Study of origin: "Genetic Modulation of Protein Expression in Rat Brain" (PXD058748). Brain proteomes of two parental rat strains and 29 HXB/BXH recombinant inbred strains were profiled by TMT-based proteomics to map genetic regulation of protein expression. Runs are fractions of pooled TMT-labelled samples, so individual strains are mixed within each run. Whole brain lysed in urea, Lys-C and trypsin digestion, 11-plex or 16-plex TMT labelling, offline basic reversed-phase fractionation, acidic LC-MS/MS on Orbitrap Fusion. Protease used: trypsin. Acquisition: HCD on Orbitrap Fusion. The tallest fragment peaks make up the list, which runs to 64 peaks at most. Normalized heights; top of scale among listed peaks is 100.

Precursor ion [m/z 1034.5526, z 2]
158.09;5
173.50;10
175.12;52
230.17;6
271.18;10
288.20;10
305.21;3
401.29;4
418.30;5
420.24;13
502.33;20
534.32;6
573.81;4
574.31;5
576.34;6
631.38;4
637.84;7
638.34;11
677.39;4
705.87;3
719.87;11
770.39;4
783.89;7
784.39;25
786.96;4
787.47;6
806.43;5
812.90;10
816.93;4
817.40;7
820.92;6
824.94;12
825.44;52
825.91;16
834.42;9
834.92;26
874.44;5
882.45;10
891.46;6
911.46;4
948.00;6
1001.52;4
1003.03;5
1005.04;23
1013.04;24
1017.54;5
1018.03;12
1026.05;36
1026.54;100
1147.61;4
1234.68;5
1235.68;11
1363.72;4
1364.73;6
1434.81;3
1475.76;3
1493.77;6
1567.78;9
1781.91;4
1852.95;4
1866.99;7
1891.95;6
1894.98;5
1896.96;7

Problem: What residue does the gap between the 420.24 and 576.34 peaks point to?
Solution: Gap of 156.10 observed, consistent with residue mass 156.10 for arginine (R).

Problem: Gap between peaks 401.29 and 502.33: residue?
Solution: Here the gap is 101.04, a match for threonine (T) with its residue mass of 101.05.

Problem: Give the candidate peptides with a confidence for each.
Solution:
* [+304.2071]-DREELAQQYETILR [confident]

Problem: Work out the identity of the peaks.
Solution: 175.12 -> y1, 288.20 -> y2, 401.29 -> y3, 502.33 -> y4, 631.38 -> y5, 1234.68 -> y10, 1363.72 -> y11, 824.94 -> y13^2, 420.24 -> b1, 576.34 -> b2, 834.42 -> b4, 573.81 -> b7^2, 637.84 -> b8^2, 783.89 -> b10^2, 158.09 -> y1-NH3, 271.18 -> y2-NH3, 817.40 -> b4-NH3, 1001.52 -> b6-NH3, 677.39 -> a3, 806.43 -> a4, 1026.05 -> prec-NH3^2, 305.21 -> cleaved tag, 574.31 -> b7^2 iso1, 638.34 -> b8^2 iso1, 1364.73 -> y11 iso1

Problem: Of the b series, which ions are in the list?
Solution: b1, b2, b4, b7, b8 and b10.

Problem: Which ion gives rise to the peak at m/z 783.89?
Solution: Peak m/z 783.89 -> b10^2: the first 10 residues (DREELAQQYE), charge 2+.